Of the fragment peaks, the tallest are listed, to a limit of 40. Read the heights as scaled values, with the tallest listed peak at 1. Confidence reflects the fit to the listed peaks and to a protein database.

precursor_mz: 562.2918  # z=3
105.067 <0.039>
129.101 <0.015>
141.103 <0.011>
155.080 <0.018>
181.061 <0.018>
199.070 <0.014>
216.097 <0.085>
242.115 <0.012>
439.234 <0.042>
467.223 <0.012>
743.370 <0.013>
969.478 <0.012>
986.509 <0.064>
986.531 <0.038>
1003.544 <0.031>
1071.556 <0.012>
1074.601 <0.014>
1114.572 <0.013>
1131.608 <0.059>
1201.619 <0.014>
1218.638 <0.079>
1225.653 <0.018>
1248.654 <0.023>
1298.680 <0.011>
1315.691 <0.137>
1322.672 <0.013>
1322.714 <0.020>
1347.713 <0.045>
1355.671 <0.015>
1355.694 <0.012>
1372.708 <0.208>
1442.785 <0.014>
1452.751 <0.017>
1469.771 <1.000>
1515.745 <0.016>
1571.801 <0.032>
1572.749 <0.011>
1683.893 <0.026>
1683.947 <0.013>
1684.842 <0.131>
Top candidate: SQPGPSGAPAQRATRGF (90%)
Modified residues: none
Chemical formula: C71H113N25O23
Precursor error: +5.6 ppm
Explained intensity: 77%
Bond coverage: 7 of 16
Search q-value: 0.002
Species: Homo sapiens
Stretches of unproven order: S1-Q2, P9-F17
Peak identities:
199.070 b(2)-NH3
216.097 b(2)
242.115 GPS internal
439.234 a(5)
467.223 b(5)
986.509 y(9)-NH3
1003.544 y(9)
1074.601 y(10)
1114.572 y(11)-NH3
1131.608 y(11)
1201.619 y(12)-NH3
1218.638 y(12)
1298.680 y(13)-NH3
1315.691 y(13)
1355.671 y(14)-NH3
1372.708 y(14)
1452.751 y(15)-NH3
1469.771 y(15)

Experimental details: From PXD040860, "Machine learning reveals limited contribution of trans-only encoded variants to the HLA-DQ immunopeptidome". Sample: Homo sapiens. Recorded for this sample: run type: fraction series; strain: IHW09090; material: HLA-homozygous B lymphoblastoid cells; medium: RPMI with 15% fetal bovine serum and sodium pyruvate; extract: HLA-DQ-bound peptides (SPVL3 antibody affinity eluate); fraction: RP-HPLC fraction 17. There was no protease digestion in this experiment. These spectra were measured on TripleTOF 5600.